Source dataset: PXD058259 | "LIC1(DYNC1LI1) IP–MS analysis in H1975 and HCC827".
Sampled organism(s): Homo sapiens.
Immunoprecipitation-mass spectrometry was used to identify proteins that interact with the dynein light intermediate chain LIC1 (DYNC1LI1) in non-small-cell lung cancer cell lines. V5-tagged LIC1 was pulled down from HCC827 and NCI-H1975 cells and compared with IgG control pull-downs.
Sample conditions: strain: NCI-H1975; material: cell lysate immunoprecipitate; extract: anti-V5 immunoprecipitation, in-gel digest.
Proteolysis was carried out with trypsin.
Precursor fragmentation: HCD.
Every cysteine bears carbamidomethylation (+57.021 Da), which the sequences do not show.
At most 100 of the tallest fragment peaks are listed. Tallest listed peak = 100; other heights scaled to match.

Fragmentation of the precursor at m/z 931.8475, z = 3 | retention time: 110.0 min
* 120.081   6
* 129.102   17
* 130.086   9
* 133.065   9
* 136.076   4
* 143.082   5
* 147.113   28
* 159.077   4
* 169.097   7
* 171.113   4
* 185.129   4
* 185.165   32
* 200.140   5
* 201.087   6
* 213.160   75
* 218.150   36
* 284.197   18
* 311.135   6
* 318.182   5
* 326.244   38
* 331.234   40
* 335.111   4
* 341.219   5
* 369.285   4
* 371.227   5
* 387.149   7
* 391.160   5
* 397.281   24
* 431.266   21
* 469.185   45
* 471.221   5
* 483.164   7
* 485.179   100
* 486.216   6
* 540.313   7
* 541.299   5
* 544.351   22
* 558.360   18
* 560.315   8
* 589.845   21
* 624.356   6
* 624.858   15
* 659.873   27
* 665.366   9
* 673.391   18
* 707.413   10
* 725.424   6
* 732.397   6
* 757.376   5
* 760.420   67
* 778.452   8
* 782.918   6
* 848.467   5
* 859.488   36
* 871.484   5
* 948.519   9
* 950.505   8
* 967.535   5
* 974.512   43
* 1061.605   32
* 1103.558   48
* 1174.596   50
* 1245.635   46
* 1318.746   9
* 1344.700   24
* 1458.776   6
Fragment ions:
147.113  y1
218.150  y2
331.234  y3
558.360  y5
673.391  y6
760.420  y7
859.488  y8
974.512  y9
1103.558  y10
1174.596  y11
1245.635  y12
1344.700  y13
213.160  b2
326.244  b3
397.281  b4
544.351  b5
707.413  b6
778.452  b7
129.102  y1-H2O
130.086  y1-NH3
200.140  y2-H2O
948.519  b9-H2O
1061.605  b10-H2O
1318.746  b13-H2O
185.165  a2
369.285  a4
143.082  internal-AA
159.077  internal-AS
171.113  internal-VA
185.129  internal-LA
201.087  internal-AE
284.197  internal-ALV
341.219  internal-NII
371.227  internal-IVSA
387.149  internal-AAED
120.081  imm. F
136.076  imm. Y
Potential peptides:
* VLLAFYASTIVSALVAAEDVSDNIIAK [secure]
Calculated mass: 2792.5212 Da
Mass error: -0.2 ppm
Explained intensity: 69%
Bonds covered: 18 of 26
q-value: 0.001
Taxon: Homo sapiens